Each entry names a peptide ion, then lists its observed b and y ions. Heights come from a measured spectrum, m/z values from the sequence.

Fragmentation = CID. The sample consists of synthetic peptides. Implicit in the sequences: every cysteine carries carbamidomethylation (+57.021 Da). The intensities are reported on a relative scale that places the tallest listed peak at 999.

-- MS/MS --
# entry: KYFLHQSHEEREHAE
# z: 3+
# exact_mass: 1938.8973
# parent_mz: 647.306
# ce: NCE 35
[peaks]
- 219.098 = 20 = y2
- 292.166 = 20 = b2
- 356.156 = 20 = y3
- 385.675 = 20 = y6(2+)
- 439.234 = 10 = b3
- 450.196 = 10 = y7(2+)
- 518.726 = 40 = y8(2+)
- 521.267 = 40 = b8(2+)
- 552.318 = 40 = b4
- 562.242 = 60 = y9(2+)
- 585.788 = 60 = b9(2+)
- 626.271 = 120 = y10(2+)
- 641.300 = 30 = y5
- 689.377 = 40 = b5
- 694.801 = 240 = y11(2+)
- 728.360 = 20 = b11(2+)
- 751.343 = 220 = y12(2+)
- 770.343 = 60 = y6
- 792.881 = 30 = b12(2+)
- 817.436 = 50 = b6
- 824.877 = 649 = y13(2+)
- 861.411 = 160 = b13(2+)
- 896.929 = 40 = b14(2+)
- 899.385 = 60 = y7
- 904.468 = 10 = b7
- 906.408 = 999 = y14(2+)
- 1036.444 = 20 = y8
- 1123.476 = 30 = y9
- 1251.535 = 10 = y10

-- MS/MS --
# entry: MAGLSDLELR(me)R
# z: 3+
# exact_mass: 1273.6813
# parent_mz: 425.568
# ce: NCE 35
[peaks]
- 175.119 = 70 = y1
- 203.085 = 80 = b2
- 260.106 = 10 = b3
- 345.236 = 20 = y2
- 350.727 = 60 = y5(2+)
- 373.190 = 10 = b4
- 451.756 = 100 = y7(2+)
- 508.298 = 20 = y8(2+)
- 536.809 = 999 = y9(2+)
- 572.328 = 759 = y10(2+)

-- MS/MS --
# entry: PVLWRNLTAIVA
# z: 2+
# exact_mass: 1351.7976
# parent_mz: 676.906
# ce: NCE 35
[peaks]
- 302.207 = 20 = y3
- 310.213 = 10 = b3
- 474.292 = 10 = y5
- 490.787 = 30 = b8(2+)
- 526.306 = 440 = b9(2+)
- 582.848 = 999 = b10(2+)
- 587.376 = 20 = y6
- 628.380 = 30 = y11(2+)
- 632.382 = 579 = b11(2+)
- 652.393 = 20 = b5
- 766.436 = 10 = b6
- 857.520 = 10 = y8
- 879.520 = 50 = b7
- 980.568 = 40 = b8
- 1043.600 = 10 = y9
- 1051.605 = 140 = b9
- 1156.684 = 20 = y10
- 1164.689 = 130 = b10

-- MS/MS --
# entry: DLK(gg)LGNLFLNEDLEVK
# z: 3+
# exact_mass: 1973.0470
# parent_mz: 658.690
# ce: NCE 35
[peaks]
- 229.118 = 110 = b2
- 246.181 = 120 = y2
- 302.171 = 10 = y5(2+)
- 366.692 = 10 = y6(2+)
- 375.224 = 140 = y3
- 423.714 = 140 = y7(2+)
- 434.748 = 80 = b7(2+)
- 471.256 = 629 = b3
- 480.256 = 380 = y8(2+)
- 488.308 = 90 = y4
- 508.282 = 360 = b8(2+)
- 553.790 = 420 = y9(2+)
- 564.824 = 450 = b9(2+)
- 584.340 = 430 = b4
- 603.335 = 320 = y5
- 610.332 = 110 = y10(2+)
- 621.846 = 100 = b10(2+)
- 641.362 = 270 = b5
- 667.354 = 40 = y11(2+)
- 686.367 = 170 = b11(2+)
- 695.864 = 450 = y12(2+)
- 732.377 = 320 = y6
- 743.880 = 130 = b12(2+)
- 752.406 = 669 = y13(2+)
- 755.405 = 130 = b6
- 800.422 = 130 = b13(2+)
- 846.420 = 999 = y7
- 864.944 = 250 = b14(2+)
- 868.489 = 260 = b7
- 914.478 = 150 = b15(2+)
- 930.017 = 20 = y15(2+)
- 959.504 = 609 = y8
- 1015.557 = 240 = b8
- 1106.573 = 150 = y9
- 1128.641 = 80 = b9

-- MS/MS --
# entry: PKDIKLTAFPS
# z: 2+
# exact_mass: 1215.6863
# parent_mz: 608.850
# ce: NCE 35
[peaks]
- 203.103 = 290 = y2
- 226.155 = 70 = b2
- 341.182 = 30 = b3
- 348.226 = 10 = b6(2+)
- 350.171 = 80 = y3
- 398.750 = 40 = b7(2+)
- 421.208 = 30 = y4
- 434.269 = 10 = b8(2+)
- 438.763 = 30 = y8(2+)
- 454.266 = 70 = b4
- 496.277 = 10 = y9(2+)
- 507.803 = 210 = b9(2+)
- 522.256 = 60 = y5
- 556.329 = 270 = b10(2+)
- 560.324 = 220 = y10(2+)
- 582.361 = 180 = b5
- 635.340 = 40 = y6
- 695.445 = 110 = b6
- 763.435 = 110 = y7
- 796.493 = 110 = b7
- 867.530 = 150 = b8
- 876.519 = 70 = y8
- 991.546 = 240 = y9
- 1014.598 = 999 = b9
- 1119.641 = 10 = y10

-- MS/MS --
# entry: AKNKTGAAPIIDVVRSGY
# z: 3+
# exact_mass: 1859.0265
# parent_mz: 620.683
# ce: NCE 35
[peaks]
- 182.081 = 20 = y1
- 200.139 = 20 = b2
- 239.103 = 10 = y2
- 314.182 = 10 = b3
- 326.135 = 40 = y3
- 371.714 = 30 = b8(2+)
- 398.203 = 20 = y7(2+)
- 420.240 = 100 = b9(2+)
- 442.277 = 40 = b4
- 454.745 = 100 = y8(2+)
- 476.782 = 649 = b10(2+)
- 482.236 = 240 = y4
- 511.287 = 30 = y9(2+)
- 533.324 = 500 = b11(2+)
- 543.325 = 40 = b5
- 559.814 = 420 = y10(2+)
- 581.304 = 689 = y5
- 590.838 = 659 = b12(2+)
- 595.332 = 40 = y11(2+)
- 600.346 = 20 = b6
- 630.851 = 30 = y12(2+)
- 640.372 = 300 = b13(2+)
- 671.383 = 70 = b7
- 680.373 = 360 = y6
- 689.906 = 120 = b14(2+)
- 709.886 = 10 = y14(2+)
- 742.421 = 470 = b8
- 767.957 = 370 = b15(2+)
- 773.933 = 30 = y15(2+)
- 795.400 = 999 = y7
- 811.473 = 90 = b16(2+)
- 830.954 = 410 = y16(2+)
- 839.984 = 330 = b17(2+)
- 908.484 = 559 = y8
- 952.557 = 180 = b10
- 1021.568 = 60 = y9
- 1065.641 = 20 = b11
- 1118.620 = 50 = y10
- 1180.668 = 10 = b12

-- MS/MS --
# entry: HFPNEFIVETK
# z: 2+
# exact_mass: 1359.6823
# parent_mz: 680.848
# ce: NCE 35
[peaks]
- 248.160 = 30 = y2
- 285.135 = 300 = b2
- 476.271 = 20 = y4
- 538.785 = 10 = y9(2+)
- 612.319 = 140 = y10(2+)
- 625.273 = 10 = b5
- 736.424 = 20 = y6
- 885.425 = 30 = b7
- 984.494 = 40 = b8
- 1076.562 = 999 = y9
- 1113.536 = 80 = b9
- 1214.584 = 10 = b10
- 1223.631 = 80 = y10

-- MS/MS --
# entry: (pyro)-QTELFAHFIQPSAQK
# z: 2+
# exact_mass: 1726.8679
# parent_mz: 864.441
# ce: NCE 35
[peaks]
- 275.171 = 20 = y2
- 342.130 = 90 = b3
- 346.208 = 40 = y3
- 433.241 = 40 = y4
- 455.214 = 260 = b4
- 528.285 = 110 = y9(2+)
- 530.293 = 739 = y5
- 563.804 = 50 = y10(2+)
- 602.282 = 200 = b5
- 637.338 = 70 = y11(2+)
- 658.352 = 90 = y6
- 673.319 = 80 = b6
- 693.880 = 130 = y12(2+)
- 758.401 = 20 = y13(2+)
- 771.436 = 330 = y7
- 810.378 = 390 = b7
- 918.504 = 589 = y8
- 957.446 = 390 = b8
- 1055.563 = 559 = y9
- 1070.531 = 490 = b9
- 1126.600 = 360 = y10
- 1198.589 = 999 = b10
- 1273.669 = 90 = y11
- 1382.674 = 30 = b12
- 1453.711 = 80 = b13
- 1581.770 = 100 = b14

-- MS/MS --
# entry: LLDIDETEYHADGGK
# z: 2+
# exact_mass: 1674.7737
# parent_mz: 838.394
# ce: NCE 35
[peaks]
- 261.156 = 120 = y3
- 342.202 = 280 = b3
- 374.175 = 10 = y7(2+)
- 376.183 = 110 = y4
- 447.220 = 180 = y5
- 455.286 = 60 = b4
- 553.741 = 60 = y10(2+)
- 570.313 = 150 = b5
- 584.279 = 400 = y6
- 611.255 = 100 = y11(2+)
- 615.288 = 30 = b10(2+)
- 667.797 = 350 = y12(2+)
- 699.356 = 110 = b6
- 708.320 = 20 = b12(2+)
- 725.310 = 879 = y13(2+)
- 736.831 = 30 = b13(2+)
- 747.342 = 609 = y7
- 765.341 = 30 = b14(2+)
- 781.852 = 200 = y14(2+)
- 800.404 = 60 = b7
- 876.385 = 300 = y8
- 929.446 = 100 = b8
- 977.432 = 599 = y9
- 1092.510 = 60 = b9
- 1106.475 = 430 = y10
- 1221.502 = 999 = y11
- 1229.568 = 280 = b10
- 1300.606 = 260 = b11
- 1334.586 = 130 = y12
- 1415.633 = 280 = b12
- 1449.613 = 260 = y13
- 1472.654 = 40 = b13
- 1529.675 = 80 = b14

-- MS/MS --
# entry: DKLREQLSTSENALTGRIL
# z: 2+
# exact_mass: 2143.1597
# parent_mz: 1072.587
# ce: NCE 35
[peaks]
- 642.357 = 10 = b5
- 743.477 = 20 = y7
- 857.520 = 70 = y8
- 883.500 = 20 = b7
- 894.484 = 30 = y16(2+)
- 950.498 = 130 = b17(2+)
- 986.563 = 10 = y9
- 1007.040 = 90 = b18(2+)
- 1015.074 = 999 = y18(2+)
- 1174.643 = 20 = y11
- 1261.675 = 40 = y12
- 1287.654 = 50 = b11
- 1374.759 = 20 = y13
- 1502.817 = 30 = y14
- 1585.818 = 20 = b14
- 1631.860 = 30 = y15

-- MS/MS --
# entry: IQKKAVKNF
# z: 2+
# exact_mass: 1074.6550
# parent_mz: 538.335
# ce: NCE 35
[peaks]
- 166.086 = 145 = y1
- 242.150 = 618 = b2
- 280.129 = 302 = y2
- 370.245 = 184 = b3
- 398.774 = 526 = b7(2+)
- 408.224 = 368 = y3
- 417.763 = 197 = y7(2+)
- 455.795 = 683 = b8(2+)
- 481.793 = 158 = y8(2+)
- 498.340 = 276 = b4
- 507.293 = 460 = y4
- 569.377 = 53 = b5
- 578.330 = 250 = y5
- 668.445 = 473 = b6
- 706.425 = 749 = y6
- 796.540 = 592 = b7
- 834.520 = 999 = y7
- 962.578 = 26 = y8

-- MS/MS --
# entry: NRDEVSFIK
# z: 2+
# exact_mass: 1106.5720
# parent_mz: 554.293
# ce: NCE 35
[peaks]
- 258.114 = 10 = b4(2+)
- 260.197 = 180 = y2
- 271.151 = 70 = b2
- 351.164 = 20 = b6(2+)
- 386.178 = 120 = b3
- 407.265 = 150 = y3
- 419.221 = 10 = y7(2+)
- 424.698 = 90 = b7(2+)
- 481.241 = 90 = b8(2+)
- 494.297 = 170 = y4
- 497.272 = 180 = y8(2+)
- 515.221 = 240 = b4
- 593.366 = 180 = y5
- 614.289 = 170 = b5
- 701.321 = 310 = b6
- 722.408 = 120 = y6
- 837.435 = 120 = y7
- 848.390 = 999 = b7
- 961.474 = 929 = b8

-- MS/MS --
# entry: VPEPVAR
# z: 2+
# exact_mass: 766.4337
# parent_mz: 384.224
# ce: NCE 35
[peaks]
- 175.119 = 30 = y1
- 197.128 = 50 = b2
- 246.156 = 40 = y2
- 326.171 = 90 = b3
- 334.690 = 999 = y6(2+)
- 442.277 = 220 = y4
- 571.320 = 130 = y5
- 593.329 = 10 = b6
- 668.373 = 50 = y6

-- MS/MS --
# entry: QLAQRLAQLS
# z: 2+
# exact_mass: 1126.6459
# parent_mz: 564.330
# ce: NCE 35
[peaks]
- 219.134 = 145 = y2
- 242.150 = 36 = b2
- 313.187 = 54 = b3
- 347.193 = 91 = y3
- 391.238 = 54 = b7(2+)
- 418.230 = 54 = y4
- 441.246 = 109 = b4
- 455.267 = 654 = b8(2+)
- 500.301 = 36 = y9(2+)
- 511.809 = 999 = b9(2+)
- 531.314 = 54 = y5
- 597.347 = 91 = b5
- 687.415 = 254 = y6
- 710.431 = 164 = b6
- 781.468 = 363 = b7
- 815.473 = 54 = y7
- 886.510 = 36 = y8
- 909.526 = 400 = b8